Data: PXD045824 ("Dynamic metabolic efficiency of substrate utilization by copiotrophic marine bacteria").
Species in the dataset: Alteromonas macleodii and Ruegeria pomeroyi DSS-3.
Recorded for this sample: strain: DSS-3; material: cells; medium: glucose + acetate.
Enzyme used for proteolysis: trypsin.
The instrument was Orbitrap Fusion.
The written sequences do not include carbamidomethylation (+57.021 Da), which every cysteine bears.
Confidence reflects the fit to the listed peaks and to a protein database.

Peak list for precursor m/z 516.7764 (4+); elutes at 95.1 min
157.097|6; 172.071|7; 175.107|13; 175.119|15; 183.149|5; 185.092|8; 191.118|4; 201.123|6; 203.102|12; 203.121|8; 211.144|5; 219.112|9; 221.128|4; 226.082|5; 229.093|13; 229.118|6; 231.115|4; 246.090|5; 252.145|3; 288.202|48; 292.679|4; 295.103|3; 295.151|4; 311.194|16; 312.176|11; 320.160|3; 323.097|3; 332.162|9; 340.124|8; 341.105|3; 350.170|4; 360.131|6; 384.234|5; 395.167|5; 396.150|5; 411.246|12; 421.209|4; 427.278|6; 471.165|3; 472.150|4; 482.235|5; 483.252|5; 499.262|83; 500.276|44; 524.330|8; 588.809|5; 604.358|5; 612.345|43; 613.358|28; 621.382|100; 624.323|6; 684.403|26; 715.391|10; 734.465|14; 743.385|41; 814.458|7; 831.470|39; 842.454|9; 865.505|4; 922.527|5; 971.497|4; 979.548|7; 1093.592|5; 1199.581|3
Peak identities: y1 = 175.119, y2 = 312.176, y3 = 411.246, y4 = 524.330, y5 = 621.382, y5^2+ = 311.194, y6 = 734.465, y7 = 865.505, y8 = 922.527, y9 = 979.548, y10 = 1093.592, b3 = 384.234, b4 = 499.262, b5 = 612.345, b6 = 743.385, b7 = 842.454, b8 = 971.497, b11 = 1199.581, y2-NH3 = 295.151, y5-NH3 = 604.358, b4-NH3 = 482.235, a6 = 715.391, a7 = 814.458, internal-NG = 172.071, internal-IP-CO = 183.149, internal-DI-CO = 201.123, internal-MV-CO = 203.121, internal-IP = 211.144, internal-NGG = 229.093, internal-DI = 229.118, internal-MV = 231.115, internal-GGM = 246.090, internal-NGGM = 360.131
Putative peptide: RLNDIMVENGGMIPLVHR
Certainty: 99%
Modified residues: none | Molecular formula: C88H150N28O25S2 | Error: -0.2 ppm | Explained intensity: 59% | Bond coverage: 15 of 17 | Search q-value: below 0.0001 | Taxon: Ruegeria pomeroyi | Stretches of unproven order: R1-N3